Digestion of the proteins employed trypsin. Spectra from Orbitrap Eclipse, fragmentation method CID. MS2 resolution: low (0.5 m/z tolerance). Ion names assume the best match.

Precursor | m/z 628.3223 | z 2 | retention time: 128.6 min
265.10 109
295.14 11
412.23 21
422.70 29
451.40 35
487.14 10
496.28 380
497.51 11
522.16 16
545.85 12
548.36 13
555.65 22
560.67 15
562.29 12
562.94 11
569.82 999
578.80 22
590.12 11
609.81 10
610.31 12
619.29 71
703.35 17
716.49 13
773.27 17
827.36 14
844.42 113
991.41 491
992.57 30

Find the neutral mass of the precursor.
1254.630 Da = 2 × (m/z − 1.00728).

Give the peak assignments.
265.10 -> y2 +FV | 412.23 -> y3 +F | 610.31 -> b3 +(+304.21)-MSS | 844.42 -> b5 +YA | 991.41 -> b6 +F | 619.29 -> parent-18(2+) | 992.57 -> b6+i

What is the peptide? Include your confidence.
(+304.21)-MSSYAFFV
Chance of being right: 0.99